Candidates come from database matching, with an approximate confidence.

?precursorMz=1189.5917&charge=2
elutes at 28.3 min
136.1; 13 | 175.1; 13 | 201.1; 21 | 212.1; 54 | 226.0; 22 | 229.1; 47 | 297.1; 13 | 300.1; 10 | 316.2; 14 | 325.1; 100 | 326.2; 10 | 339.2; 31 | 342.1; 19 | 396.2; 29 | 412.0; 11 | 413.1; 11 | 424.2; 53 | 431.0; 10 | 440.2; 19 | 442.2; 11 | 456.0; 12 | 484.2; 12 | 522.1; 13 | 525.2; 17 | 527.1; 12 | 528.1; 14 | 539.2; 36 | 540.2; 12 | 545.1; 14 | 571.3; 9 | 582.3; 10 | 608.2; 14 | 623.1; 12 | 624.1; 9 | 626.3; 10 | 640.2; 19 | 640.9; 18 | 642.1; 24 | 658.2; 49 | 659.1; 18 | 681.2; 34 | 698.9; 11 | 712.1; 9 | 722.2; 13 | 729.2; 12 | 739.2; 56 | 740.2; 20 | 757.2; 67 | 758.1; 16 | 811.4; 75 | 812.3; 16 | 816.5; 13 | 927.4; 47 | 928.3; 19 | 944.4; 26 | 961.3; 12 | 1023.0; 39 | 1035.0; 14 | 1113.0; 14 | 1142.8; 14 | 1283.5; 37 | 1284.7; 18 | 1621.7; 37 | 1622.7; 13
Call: DSMPNLVPQLPIEGASSASATHR 99%
Mods: none
Theoretical neutral mass: 2377.1696 Da
Error: -0.3 ppm
Explained intensity: 48%
Source protein: Integrator complex subunit 4 (IntS4, Q9W3E1)
Organism: Drosophila melanogaster
Residues whose order the peaks leave open: D1-M3, P8-Q9, P11-E13, G14-S16, A20-H22
Fragment matches: y16++ 811.4, b7 757.2, b7-H2O 739.2, b6 658.2, y10-NH3 927.4, y20++ 1023.0, y16 1621.7, y13 1283.5, y3-NH3 396.2, y10 944.4, y6 642.1, y10-NH3 13C 928.3, b6-H2O 640.2, b6 13C 659.1, y13 13C 1284.7, b7 13C 758.1, b5 545.1, b5-NH3 528.1, y16 13C 1622.7, y1 175.1, y4 484.2, b5-H2O 527.1, y7 729.2, b4-H2O or y3 413.1, y14++ 698.9, b4 431.0, y5 571.3

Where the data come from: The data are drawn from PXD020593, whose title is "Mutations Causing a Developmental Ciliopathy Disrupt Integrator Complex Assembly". Species listed for the study: Drosophila melanogaster and Homo sapiens. Experimental condition: strain: S2. Protease for the digest: trypsin. Tandem mass spectra were obtained on Orbitrap Fusion. Fragment masses are of low resolution, good to about 0.5 m/z.